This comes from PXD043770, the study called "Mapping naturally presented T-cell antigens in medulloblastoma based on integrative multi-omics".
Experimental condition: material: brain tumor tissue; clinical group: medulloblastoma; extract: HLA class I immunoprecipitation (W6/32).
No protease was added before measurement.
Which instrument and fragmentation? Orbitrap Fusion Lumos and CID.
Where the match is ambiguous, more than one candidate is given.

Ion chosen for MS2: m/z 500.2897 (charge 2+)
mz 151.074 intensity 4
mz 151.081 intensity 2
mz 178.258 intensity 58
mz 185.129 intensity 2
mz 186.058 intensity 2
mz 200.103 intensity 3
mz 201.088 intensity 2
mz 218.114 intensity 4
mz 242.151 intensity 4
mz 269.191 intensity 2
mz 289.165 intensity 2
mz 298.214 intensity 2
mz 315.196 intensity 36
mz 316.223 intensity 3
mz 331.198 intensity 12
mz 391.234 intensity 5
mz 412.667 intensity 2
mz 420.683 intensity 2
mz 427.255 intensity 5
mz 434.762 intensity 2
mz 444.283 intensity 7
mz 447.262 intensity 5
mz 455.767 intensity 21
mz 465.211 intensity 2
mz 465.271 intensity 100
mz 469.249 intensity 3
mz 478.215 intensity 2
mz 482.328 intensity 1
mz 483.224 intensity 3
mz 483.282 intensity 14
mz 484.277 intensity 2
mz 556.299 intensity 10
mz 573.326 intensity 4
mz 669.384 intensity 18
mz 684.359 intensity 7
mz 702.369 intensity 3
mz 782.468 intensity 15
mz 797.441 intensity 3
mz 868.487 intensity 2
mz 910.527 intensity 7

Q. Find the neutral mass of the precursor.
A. 998.565 Da. Working: subtract the proton mass 1.00728 from the m/z, then multiply by 2.

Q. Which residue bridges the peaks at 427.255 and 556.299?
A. They sit 129.044 apart, and that matches glutamate (E) (residue mass 129.043).

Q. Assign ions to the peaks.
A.
| m/z | ion |
|---|---|
| 185.129 | b2 |
| 200.103 | y2-H2O |
| 201.088 | y2-NH3 |
| 218.114 | y2 |
| 298.214 | b3 |
| 331.198 | y3 |
| 427.255 | b4 |
| 444.283 | y4 |
| 484.277 | ELLQ internal |
| 556.299 | b5 |
| 573.326 | y5 |
| 669.384 | b6 |
| 684.359 | y6-H2O |
| 702.369 | y6 |
| 782.468 | b7 |
| 797.441 | y7-H2O |
| 910.527 | b8 |

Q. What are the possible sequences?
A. {"ALIEELLQA": "99%"}